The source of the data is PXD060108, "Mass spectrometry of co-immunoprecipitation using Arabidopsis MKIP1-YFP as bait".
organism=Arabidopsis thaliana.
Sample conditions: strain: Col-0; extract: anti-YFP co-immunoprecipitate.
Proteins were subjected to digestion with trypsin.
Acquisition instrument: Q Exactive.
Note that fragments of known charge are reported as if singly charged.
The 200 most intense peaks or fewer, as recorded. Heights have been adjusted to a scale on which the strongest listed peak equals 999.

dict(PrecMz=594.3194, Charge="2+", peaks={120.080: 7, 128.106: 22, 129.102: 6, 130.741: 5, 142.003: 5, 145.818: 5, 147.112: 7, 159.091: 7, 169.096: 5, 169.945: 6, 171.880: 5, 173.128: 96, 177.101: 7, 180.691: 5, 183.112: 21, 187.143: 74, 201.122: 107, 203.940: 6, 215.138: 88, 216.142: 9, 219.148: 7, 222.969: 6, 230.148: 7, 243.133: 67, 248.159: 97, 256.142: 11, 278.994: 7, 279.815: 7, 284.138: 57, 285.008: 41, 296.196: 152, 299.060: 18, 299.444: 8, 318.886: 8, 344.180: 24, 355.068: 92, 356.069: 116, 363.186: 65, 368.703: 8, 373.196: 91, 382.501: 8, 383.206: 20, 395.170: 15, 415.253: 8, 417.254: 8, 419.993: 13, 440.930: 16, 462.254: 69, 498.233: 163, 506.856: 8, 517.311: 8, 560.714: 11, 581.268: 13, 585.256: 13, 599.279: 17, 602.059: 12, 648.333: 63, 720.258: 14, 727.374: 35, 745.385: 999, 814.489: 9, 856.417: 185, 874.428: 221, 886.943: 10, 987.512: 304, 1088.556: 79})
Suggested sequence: VTIEPWVDTK (99%)
Bonds covered: 9 of 9
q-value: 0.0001
From protein: Protein TIC 214 (TIC214, P56785)
Species: Arabidopsis thaliana
Order not shown by the fragments: none
Fragment assignments:
745.39	y6
987.51	y8
874.43	y7
856.42	y7-H2O
498.23	int(PWVD)
296.20	b3-H2O
201.12	b2
248.16	y2
173.13	a2
373.20	y6++
215.14	int(TI)
1088.56	y9
187.14	int(TI-CO)
462.25	y4
243.13	int(IE)
363.19	y3
648.33	y5
284.14	int(PW)
727.37	y6-H2O
344.18	int(TIE)
183.11	b2-H2O
383.21	int(PWV)
599.28	int(PWVDT)
256.14	int(PW-CO)
216.14	int(TI) iso1
230.15	y2-H2O
147.11	y1
159.09	immonium W
129.10	y1-H2O